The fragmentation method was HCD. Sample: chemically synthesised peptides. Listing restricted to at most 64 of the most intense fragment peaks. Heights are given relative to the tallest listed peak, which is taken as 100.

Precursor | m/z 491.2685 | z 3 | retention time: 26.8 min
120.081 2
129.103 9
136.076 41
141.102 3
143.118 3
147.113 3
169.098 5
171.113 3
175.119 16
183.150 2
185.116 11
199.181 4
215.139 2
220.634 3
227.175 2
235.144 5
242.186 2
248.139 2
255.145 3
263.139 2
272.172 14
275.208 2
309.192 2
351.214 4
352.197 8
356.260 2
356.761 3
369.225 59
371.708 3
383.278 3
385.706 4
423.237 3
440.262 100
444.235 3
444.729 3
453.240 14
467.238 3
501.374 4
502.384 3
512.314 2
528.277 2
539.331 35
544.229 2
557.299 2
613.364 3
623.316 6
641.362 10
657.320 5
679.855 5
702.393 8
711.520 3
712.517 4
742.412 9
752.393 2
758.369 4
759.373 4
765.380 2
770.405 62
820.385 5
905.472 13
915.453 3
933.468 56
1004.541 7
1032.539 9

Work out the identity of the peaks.
175.119 [y1 +R], 272.172 [y2 +P], 369.225 [y3 +P], 185.116 [y3 2+], 440.262 [y4 +A], 220.634 [y4 2+], 539.331 [y5 +V], 702.393 [y6 +Y], 623.316 [y10 2+], 679.855 [y11 2+ +L], 227.175 [b2 +LL], 383.278 [b3 +R], 512.314 [b4 +E], 641.362 [b5 +E], 770.405 [b6 +E], 385.706 [b6 2+], 933.468 [b7 +Y], 467.238 [b7 2+], 1032.539 [b8 +V], 255.145 [y2-NH3], 351.214 [y3-H2O], 352.197 [y3-NH3], 423.237 [y4-NH3], 752.393 [b6-H2O], 915.453 [b7-H2O], 199.181 [a2], 613.364 [a5], 742.412 [a6], 905.472 [a7], 1004.541 [a8], 141.102 [int. AP-CO], 143.118 [int. VA-CO], 169.098 [int. AP], 171.113 [int. VA], 235.144 [int. YV-CO], 263.139 [int. YV], 528.277 [int. LREE], 136.076 [imm(Y)]

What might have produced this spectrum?
LLREEEYVAPPR
How sure: confident, 99%
Also possible: none

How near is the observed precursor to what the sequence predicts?
Calculated m/z 491.2683 implies an error of +0.4 ppm.